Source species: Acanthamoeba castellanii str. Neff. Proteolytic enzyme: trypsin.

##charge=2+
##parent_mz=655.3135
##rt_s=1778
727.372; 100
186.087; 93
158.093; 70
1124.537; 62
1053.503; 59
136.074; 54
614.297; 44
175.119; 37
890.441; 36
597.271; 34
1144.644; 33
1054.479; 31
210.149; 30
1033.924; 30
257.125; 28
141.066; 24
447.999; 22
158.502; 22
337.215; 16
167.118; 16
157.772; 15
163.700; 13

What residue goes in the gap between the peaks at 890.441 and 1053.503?
Gap: 163.062 | Match: tyrosine (Y) | Residue mass: 163.063

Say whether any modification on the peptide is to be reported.
The answer is no.

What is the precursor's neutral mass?
A neutral mass of 1308.612 Da follows from (m/z − 1.00728) × 2.

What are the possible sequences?
1) NAAYYIFYER (confidence 0.99)

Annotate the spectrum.
y5 727.37, b2 186.09, a2 158.09, y8 1124.54, y7 1053.50, imm(Y) 136.07, y4 614.30, y1 175.12, y6 890.44, y4-NH3 597.27, b3 257.13

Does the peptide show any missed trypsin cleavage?
There are none.